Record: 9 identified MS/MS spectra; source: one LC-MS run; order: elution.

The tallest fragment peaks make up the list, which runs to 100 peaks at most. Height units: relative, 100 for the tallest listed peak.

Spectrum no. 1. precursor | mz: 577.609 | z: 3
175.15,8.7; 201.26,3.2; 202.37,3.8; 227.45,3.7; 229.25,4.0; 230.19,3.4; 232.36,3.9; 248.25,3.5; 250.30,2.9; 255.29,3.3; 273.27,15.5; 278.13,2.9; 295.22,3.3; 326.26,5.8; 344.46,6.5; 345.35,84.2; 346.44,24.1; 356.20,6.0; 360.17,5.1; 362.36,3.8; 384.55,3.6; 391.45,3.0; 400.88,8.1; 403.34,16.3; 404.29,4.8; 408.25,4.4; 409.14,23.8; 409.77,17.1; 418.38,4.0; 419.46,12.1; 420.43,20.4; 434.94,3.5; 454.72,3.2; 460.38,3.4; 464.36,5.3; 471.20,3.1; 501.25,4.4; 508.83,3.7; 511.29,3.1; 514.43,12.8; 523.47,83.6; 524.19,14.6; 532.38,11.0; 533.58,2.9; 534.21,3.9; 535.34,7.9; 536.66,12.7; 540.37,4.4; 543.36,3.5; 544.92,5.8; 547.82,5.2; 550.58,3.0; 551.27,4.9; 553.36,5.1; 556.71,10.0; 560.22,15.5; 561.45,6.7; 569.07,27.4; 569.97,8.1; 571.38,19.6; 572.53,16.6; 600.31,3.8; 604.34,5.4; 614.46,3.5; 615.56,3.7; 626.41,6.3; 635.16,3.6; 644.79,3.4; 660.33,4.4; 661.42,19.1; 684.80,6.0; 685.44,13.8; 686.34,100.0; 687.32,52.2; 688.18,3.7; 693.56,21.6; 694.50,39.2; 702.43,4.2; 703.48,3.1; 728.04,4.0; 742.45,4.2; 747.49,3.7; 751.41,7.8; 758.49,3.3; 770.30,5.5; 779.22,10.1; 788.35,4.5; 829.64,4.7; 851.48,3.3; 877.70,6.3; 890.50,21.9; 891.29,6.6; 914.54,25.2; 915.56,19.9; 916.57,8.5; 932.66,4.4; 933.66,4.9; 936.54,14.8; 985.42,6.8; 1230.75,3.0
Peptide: [TMT6plex]-DPEDLDREEGNGR
How sure: very strong
Mods: a TMT 6/10/11-plex tag on the N-terminus; Molecular formula: C66[13C]4H112N21[15N]O29; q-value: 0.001
Peak assignments: 175.15: y1, 232.36: y2, 273.27: y7+++, 345.35: b1, 403.34: y4, 404.29: y4 13C, 409.14: y7++, 514.43: y9-H2O++ or y5-H2O, 523.47: y9++, 532.38: y5, 533.58: y5 13C, 553.36: b3-H2O, 571.38: b3, 661.42: y6, 686.34: b4, 687.32: b4 13C, 693.56: b10++, 779.22: b12++, 914.54: b6, 932.66: y8

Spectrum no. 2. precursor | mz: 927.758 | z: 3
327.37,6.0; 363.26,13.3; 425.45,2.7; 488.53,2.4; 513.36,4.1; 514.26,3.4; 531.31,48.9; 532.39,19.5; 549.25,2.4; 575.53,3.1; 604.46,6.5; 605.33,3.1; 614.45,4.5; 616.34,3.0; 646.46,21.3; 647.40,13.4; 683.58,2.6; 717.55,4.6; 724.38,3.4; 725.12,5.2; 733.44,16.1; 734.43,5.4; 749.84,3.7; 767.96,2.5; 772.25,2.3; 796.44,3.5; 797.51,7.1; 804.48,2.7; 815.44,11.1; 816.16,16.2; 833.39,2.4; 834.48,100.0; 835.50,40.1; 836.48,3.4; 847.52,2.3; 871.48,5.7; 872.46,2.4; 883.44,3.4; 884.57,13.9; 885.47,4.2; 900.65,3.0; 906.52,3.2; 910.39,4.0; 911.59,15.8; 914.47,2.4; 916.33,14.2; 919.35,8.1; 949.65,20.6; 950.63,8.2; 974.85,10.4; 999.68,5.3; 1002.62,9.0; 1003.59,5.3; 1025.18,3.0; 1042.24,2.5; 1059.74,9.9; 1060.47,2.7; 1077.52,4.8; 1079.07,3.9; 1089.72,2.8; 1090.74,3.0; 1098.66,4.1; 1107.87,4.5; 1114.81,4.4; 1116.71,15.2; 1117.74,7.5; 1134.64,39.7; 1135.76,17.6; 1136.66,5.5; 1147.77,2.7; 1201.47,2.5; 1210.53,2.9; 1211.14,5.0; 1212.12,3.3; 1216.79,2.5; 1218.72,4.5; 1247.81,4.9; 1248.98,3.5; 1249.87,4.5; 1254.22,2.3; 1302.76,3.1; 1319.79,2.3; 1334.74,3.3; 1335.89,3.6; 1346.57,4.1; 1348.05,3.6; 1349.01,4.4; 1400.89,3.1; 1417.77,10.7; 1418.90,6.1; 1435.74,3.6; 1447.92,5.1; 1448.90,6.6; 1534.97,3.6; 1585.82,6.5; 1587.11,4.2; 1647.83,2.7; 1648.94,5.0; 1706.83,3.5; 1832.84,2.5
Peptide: [TMT6plex]-EESC[Carbamidomethyl]VPASQETSLGQDTSDPASTR
How sure: very strong
Mods: a TMT 6/10/11-plex tag on the N-terminus and carbamidomethylation on C4; Molecular formula: C108[13C]4H182N31[15N]O48S; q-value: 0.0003
Peak assignments: 363.26: y3, 488.53: b2, 513.36: y5-H2O, 531.31: y5, 532.39: y5 13C, 575.53: b3, 646.46: y6, 733.44: y7, 734.43: y7 13C, 767.96: b12++, 815.44: b13-H2O++, 834.48: y8 or b5, 949.65: y9, 950.63: y9 13C, 974.85: y19++ or b16++, 1002.62: b7, 1003.59: b7 13C, 1025.18: b17++, 1059.74: b18-H2O++ or y10-H2O, 1077.52: y10, 1089.72: b8, 1116.71: y11-H2O, 1117.74: y11-H2O 13C, 1134.64: y11, 1135.76: y11 13C, 1147.77: y22++, 1247.81: y12, 1248.98: y12 13C, 1334.74: y13, 1346.57: b10, 1417.77: y14-H2O, 1418.90: y14-H2O 13C, 1435.74: y14, 1447.92: b11, 1534.97: b12, 1647.83: b13

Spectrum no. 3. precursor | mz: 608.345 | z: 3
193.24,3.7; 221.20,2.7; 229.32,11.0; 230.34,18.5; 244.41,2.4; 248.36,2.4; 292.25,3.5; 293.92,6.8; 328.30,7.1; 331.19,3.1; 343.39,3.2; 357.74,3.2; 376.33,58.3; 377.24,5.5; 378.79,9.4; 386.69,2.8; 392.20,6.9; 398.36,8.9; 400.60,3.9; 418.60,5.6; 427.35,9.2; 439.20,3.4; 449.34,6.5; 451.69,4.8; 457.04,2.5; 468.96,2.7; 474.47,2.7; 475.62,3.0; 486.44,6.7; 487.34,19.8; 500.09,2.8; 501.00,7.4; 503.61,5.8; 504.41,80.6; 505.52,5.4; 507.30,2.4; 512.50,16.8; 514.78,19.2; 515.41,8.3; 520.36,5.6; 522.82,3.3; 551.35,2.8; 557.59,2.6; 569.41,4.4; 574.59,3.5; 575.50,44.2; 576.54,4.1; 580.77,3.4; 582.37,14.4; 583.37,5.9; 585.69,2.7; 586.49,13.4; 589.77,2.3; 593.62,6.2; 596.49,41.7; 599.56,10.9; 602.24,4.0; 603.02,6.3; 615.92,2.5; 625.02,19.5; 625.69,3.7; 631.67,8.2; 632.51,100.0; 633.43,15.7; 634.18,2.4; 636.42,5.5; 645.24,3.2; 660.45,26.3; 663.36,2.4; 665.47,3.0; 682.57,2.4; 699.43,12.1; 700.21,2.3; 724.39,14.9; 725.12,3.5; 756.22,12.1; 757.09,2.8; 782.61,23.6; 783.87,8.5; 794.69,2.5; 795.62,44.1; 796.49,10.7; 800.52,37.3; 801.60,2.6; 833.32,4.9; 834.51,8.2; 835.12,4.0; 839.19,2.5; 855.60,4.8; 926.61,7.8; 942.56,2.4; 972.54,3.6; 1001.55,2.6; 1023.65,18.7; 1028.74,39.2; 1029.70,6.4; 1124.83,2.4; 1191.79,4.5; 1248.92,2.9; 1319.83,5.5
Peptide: [TMT6plex]-RAEITPMYGAQK[TMT6plex]
How sure: very strong
Mods: a TMT 6/10/11-plex tag on the N-terminus and a TMT 6/10/11-plex tag on K12; Molecular formula: C75[13C]8H137N19[15N]2O22S; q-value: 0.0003
Peak assignments: 229.32: b2++, 376.33: y1, 377.24: y1 13C, 398.36: y5++, 449.34: b6++, 486.44: y2-H2O, 487.34: y2-NH3, 504.41: y2, 505.52: y2 13C, 512.50: y7++, 514.78: b7++, 569.41: b3-NH3, 575.50: y3, 576.54: y3 13C, 586.49: b3, 596.49: b8++, 625.02: b9++, 632.51: y4, 633.43: y4 13C, 660.45: b10++, 699.43: b4, 724.39: b11++, 782.61: b5-H2O, 795.62: y5, 796.49: y5 13C, 800.52: b5, 801.60: b5 13C, 926.61: y6, 1023.65: y7, 1028.74: b7, 1029.70: b7 13C, 1124.83: y8, 1191.79: b8, 1319.83: b10

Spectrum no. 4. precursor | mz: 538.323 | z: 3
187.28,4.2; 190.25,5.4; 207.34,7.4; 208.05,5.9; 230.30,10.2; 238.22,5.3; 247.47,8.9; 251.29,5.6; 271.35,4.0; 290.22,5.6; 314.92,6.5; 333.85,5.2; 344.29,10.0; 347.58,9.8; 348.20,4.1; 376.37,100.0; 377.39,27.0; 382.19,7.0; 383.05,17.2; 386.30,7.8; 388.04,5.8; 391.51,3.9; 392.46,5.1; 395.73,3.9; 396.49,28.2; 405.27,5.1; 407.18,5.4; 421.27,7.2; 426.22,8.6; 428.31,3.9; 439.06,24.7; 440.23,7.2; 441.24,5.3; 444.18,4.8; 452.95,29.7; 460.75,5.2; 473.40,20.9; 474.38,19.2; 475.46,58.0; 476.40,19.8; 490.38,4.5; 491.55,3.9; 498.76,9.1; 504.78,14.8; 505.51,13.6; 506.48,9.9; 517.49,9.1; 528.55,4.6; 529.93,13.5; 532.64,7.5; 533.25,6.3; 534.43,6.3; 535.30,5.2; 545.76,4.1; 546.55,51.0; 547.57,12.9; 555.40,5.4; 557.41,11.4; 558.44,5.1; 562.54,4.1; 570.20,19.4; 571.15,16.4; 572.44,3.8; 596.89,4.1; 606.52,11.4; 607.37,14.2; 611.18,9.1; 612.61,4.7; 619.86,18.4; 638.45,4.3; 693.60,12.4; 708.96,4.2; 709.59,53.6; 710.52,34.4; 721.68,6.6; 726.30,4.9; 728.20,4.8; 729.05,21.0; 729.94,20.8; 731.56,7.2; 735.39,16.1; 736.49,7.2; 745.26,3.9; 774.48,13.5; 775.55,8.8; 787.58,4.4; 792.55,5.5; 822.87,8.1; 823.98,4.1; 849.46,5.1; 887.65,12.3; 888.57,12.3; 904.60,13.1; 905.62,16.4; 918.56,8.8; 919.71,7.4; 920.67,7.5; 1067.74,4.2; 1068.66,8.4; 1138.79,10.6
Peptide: [TMT6plex]-RQNYLYAVK[TMT6plex]
How sure: very strong
Mods: a TMT 6/10/11-plex tag on the N-terminus and a TMT 6/10/11-plex tag on K9; Molecular formula: C69[13C]8H123N17[15N]2O18; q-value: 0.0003
Peak assignments: 376.37: y1, 377.39: y1 13C, 386.30: b1, 396.49: b4++, 452.95: b5++, 475.46: y2, 476.40: y2 13C, 546.55: y3, 547.57: y3 13C, 570.20: b7++, 709.59: y4, 904.60: b5, 1067.74: b6, 1138.79: b7

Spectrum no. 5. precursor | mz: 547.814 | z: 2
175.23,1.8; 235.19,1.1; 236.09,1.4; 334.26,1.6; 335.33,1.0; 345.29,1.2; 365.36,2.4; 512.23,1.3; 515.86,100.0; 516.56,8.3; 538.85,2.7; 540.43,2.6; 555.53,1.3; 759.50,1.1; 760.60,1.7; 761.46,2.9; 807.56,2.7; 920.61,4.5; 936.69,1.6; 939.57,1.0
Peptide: [TMT6plex]-YM[Oxidation]PGLLR
How sure: strong
Mods: a TMT 6/10/11-plex tag on the N-terminus and oxidation on M2; Molecular formula: C47[13C]4H84N11[15N]O12S; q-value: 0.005
Peak assignments: 175.23: y1, 365.36: a1, 538.85: precursor-H2O++, 540.43: b2, 807.56: b5, 920.61: b6

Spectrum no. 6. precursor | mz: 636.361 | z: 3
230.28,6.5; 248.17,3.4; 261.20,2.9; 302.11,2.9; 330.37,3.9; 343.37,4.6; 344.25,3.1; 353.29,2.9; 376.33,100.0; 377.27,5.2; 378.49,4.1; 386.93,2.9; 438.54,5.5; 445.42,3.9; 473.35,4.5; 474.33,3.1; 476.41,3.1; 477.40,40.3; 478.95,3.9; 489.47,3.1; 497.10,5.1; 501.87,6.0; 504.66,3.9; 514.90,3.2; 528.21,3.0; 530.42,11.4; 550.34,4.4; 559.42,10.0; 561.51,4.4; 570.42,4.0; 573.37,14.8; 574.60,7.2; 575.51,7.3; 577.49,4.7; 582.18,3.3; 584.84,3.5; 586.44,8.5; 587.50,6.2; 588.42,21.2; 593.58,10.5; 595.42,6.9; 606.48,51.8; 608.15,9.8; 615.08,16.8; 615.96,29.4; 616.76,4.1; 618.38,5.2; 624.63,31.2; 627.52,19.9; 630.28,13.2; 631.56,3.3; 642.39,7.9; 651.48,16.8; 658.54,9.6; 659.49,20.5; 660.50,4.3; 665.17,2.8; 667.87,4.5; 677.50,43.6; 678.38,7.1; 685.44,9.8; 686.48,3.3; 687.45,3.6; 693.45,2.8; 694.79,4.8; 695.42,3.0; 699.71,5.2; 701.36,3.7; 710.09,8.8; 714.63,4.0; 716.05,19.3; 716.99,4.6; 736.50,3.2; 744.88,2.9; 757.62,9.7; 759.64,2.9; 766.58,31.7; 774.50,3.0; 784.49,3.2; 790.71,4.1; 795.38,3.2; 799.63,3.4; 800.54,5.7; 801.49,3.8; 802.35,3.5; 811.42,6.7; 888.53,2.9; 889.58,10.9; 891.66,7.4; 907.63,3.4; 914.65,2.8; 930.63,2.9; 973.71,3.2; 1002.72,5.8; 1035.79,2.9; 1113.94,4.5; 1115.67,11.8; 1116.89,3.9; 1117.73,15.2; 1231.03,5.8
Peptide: [TMT6plex]-ETLSTQLDLAETK[TMT6plex]
How sure: very strong
Mods: a TMT 6/10/11-plex tag on the N-terminus and a TMT 6/10/11-plex tag on K13; Molecular formula: C77[13C]8H145N17[15N]2O29; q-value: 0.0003
Peak assignments: 376.33: y1, 377.27: y1 13C, 477.40: y2, 559.42: b8++, 573.37: b3, 588.42: y3-H2O, 606.48: y3, 624.63: y9++, 651.48: b10++, 677.50: y4, 678.38: y4 13C, 757.62: b12-H2O++, 766.58: b12++, 889.58: b6, 1002.72: b7, 1117.73: b8

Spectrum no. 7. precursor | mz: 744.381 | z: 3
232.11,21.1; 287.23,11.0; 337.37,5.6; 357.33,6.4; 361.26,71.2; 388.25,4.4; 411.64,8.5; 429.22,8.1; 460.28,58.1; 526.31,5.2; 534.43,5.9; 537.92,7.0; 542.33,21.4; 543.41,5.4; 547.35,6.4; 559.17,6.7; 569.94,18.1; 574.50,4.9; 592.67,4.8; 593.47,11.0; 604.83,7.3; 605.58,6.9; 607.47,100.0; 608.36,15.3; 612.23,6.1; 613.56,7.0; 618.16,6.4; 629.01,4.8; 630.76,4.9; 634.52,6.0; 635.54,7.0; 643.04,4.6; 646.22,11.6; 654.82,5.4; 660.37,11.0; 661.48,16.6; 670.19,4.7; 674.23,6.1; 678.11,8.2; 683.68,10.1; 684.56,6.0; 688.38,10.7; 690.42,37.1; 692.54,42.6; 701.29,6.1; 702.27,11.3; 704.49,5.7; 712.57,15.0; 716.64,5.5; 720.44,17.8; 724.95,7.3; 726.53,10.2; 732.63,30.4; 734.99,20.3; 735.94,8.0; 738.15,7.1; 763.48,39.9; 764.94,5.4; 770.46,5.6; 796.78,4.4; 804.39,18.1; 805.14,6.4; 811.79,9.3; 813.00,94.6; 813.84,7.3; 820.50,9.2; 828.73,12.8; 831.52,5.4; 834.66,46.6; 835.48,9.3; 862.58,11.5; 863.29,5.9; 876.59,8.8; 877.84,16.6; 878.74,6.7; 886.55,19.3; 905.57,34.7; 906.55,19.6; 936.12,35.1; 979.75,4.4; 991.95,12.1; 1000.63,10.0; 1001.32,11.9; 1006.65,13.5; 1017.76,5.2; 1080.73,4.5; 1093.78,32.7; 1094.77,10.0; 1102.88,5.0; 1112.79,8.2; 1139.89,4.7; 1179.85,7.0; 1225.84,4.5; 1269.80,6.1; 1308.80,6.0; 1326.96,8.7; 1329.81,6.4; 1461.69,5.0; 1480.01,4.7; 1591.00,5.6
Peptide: [TMT6plex]-YTVVAGGNM[Oxidation]STANLFVEGR
How sure: very strong
Mods: a TMT 6/10/11-plex tag on the N-terminus and oxidation on M9; Molecular formula: C94[13C]4H156N25[15N]O31S; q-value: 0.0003
Peak assignments: 232.11: y2, 361.26: y3, 460.28: y4, 547.35: y10++, 569.94: b9++, 593.47: b3, 607.47: y5, 608.36: y5 13C, 613.56: b10++, 678.11: y12++, 690.42: b12-H2O++, 692.54: b4, 720.44: y6, 734.99: y14++, 763.48: b5, 770.46: y15++, 813.00: b14++, 820.50: b6, 834.66: y7, 835.48: y7 13C, 877.84: b15-H2O++ or b7, 886.55: b15++, 905.57: y8, 906.55: y8 13C, 936.12: b16++, 1000.63: b17++, 1006.65: y9, 1093.78: y10, 1094.77: y10 13C, 1225.84: b10, 1308.80: b11-H2O, 1326.96: b11

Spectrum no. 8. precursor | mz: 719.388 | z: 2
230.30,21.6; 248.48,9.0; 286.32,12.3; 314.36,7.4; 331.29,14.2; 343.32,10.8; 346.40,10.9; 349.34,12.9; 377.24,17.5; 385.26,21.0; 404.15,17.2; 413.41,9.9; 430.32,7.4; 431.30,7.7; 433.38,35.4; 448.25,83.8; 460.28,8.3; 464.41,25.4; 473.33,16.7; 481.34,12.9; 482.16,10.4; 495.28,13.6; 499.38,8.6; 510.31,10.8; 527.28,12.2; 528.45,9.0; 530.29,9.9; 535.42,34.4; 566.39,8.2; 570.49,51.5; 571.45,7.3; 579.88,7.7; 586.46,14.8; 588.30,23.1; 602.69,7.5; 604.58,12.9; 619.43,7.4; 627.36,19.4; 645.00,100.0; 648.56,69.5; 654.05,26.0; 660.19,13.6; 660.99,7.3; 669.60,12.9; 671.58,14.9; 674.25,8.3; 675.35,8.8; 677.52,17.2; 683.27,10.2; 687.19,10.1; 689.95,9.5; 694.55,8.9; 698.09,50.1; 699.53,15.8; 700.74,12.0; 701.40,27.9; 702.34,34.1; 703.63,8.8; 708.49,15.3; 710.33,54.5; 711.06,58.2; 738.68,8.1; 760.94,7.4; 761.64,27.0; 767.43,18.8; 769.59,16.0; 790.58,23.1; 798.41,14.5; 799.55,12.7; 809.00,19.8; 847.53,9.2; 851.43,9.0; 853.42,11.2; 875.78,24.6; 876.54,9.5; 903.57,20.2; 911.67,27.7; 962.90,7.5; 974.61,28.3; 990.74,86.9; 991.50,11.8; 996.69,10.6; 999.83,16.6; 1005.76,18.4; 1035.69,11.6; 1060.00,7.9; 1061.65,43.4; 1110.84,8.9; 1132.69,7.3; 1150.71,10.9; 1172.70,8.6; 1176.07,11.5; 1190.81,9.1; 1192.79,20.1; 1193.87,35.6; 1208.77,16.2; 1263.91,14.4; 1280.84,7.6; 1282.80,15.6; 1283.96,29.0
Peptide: [TMT6plex]-FSALLNDC[Carbamidomethyl]IR
How sure: very strong
Mods: a TMT 6/10/11-plex tag on the N-terminus and carbamidomethylation on C8; Molecular formula: C60[13C]4H105N16[15N]O18S; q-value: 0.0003
Peak assignments: 349.34: a1, 377.24: b1, 430.32: y3-H2O, 431.30: y3-NH3, 448.25: y3, 464.41: b2, 535.42: b3, 648.56: b4, 677.52: y5, 710.33: precursor-H2O++, 761.64: b5, 790.58: y6, 875.78: b6, 903.57: y7, 974.61: y8, 990.74: b7, 1061.65: y9, 1132.69: b8-H2O, 1150.71: b8, 1263.91: b9

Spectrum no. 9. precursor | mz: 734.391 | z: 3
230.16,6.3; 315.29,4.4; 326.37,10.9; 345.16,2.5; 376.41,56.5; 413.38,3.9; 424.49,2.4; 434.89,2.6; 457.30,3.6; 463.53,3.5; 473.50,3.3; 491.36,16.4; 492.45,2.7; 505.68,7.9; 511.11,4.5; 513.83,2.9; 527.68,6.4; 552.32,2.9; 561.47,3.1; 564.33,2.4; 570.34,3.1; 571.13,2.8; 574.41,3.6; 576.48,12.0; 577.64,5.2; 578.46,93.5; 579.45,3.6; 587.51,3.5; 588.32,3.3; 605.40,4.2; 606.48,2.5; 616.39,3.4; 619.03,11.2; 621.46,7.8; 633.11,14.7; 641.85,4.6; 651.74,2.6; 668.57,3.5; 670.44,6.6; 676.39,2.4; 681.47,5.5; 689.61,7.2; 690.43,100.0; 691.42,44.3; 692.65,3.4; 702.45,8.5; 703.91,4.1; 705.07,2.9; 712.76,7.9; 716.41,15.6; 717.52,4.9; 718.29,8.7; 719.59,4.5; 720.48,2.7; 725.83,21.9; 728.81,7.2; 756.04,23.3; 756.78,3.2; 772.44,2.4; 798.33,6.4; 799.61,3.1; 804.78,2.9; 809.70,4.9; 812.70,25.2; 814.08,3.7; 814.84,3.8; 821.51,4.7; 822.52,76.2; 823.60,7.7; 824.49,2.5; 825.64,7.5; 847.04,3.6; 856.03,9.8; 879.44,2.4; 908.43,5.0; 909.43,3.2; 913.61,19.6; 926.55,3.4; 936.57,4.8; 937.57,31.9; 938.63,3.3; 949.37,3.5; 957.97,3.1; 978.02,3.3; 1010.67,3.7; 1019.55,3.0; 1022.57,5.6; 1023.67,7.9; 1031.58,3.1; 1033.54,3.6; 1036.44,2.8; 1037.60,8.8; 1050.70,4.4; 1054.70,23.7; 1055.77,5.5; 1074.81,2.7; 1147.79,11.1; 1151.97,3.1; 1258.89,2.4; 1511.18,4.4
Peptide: [TMT6plex]-YRFETQPLDMISDK[TMT6plex]
How sure: very strong
Mods: a TMT 6/10/11-plex tag on the N-terminus and a TMT 6/10/11-plex tag on K14; Molecular formula: C93[13C]8H159N21[15N]2O29S; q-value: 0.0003
Peak assignments: 376.41: y1, 491.36: y2, 492.45: y2 13C, 574.41: y8++, 576.48: b7++, 578.46: y3, 579.45: y3 13C, 633.11: b8++, 668.57: a3, 690.43: b9++, 756.04: b10++, 812.70: b11++, 822.52: y5, 823.60: y5 13C, 825.64: b4, 856.03: b12++, 913.61: b13++, 926.55: b5, 937.57: y6, 938.63: y6 13C, 1037.60: b6-NH3, 1050.70: y7, 1054.70: b6, 1055.77: b6 13C, 1147.79: y8

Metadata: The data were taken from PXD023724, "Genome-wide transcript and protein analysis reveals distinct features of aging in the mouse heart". The biological source of the sample is Mus musculus. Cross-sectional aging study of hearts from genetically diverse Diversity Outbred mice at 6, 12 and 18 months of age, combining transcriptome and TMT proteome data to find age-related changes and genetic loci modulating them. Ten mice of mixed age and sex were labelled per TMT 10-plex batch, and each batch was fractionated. Experimental condition: strain: Diversity Outbred; material: heart; mixed in run: 10 mice of ages 6, 12 and 18 months, both sexes. Digestion enzyme: trypsin. MS instrument: Orbitrap Fusion | fragmentation: CID. Fragment tolerance: 0.5 m/z.